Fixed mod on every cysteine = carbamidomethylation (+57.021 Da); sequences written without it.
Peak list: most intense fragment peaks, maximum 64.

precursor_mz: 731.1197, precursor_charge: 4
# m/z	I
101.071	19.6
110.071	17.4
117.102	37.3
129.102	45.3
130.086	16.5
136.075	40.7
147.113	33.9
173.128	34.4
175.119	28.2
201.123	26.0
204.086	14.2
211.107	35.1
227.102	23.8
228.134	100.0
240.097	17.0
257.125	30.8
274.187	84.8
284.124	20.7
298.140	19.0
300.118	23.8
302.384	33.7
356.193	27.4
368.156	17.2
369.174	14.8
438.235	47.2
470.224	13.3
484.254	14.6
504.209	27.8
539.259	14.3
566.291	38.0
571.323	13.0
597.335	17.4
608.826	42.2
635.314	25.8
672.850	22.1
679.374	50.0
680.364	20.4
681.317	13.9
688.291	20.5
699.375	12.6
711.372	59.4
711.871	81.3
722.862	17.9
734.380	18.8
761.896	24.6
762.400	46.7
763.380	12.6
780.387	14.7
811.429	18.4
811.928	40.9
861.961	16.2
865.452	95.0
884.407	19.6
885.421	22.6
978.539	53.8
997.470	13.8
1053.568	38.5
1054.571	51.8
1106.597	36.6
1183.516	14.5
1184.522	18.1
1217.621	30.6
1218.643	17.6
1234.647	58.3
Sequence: YGPGEPSPVSETVVTPEAAPEKNPVDVR 90%
PTMs: none; Calculated monoisotopic mass: 2920.4454 Da; Precursor mass error: +1.5 ppm; Explained intensity: 31%; Bonds covered: 10 of 27; Residues the ladder does not order: Y1-E5, P6-S7, P8-V9, S10-V13, P16-A19, P20-K22, N23-D26
Fragment ions:
y1 175.12
y2 274.19
y6 699.38
y9 1053.57
y13^2 711.37
y14^2 761.90
y15^2 811.43
b5 504.21
b7 688.29
b9 884.41
y10-18 1106.60
b12-18 1183.52
internal PGE 284.12
internal PEA 298.14
internal PEAA 369.17
internal PEKNP 566.29
imm(Y) 136.08
y13^2+i 711.87
b12-18+i 1184.52

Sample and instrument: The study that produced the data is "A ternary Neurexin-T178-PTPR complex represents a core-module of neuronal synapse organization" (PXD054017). Organisms in this study: Mus musculus and Rattus norvegicus. Multi-epitope affinity purifications with many antibodies against synaptic proteins, using solubilized mouse brain membranes, were analysed by label-free MS to map trans-synaptic protein networks; IgG and target-knockout APs serve as negative controls. Knockdown of the tetraspanin T178B in cultured neurons tested its role in the Neurexin-T178-PTPR core module. Conditions of this sample: material: brain membrane fraction; treatment: none (input membranes); method: Q Exactive HF-X, HCD top25. Proteolysis was carried out with trypsin. Ions fragmented via HCD.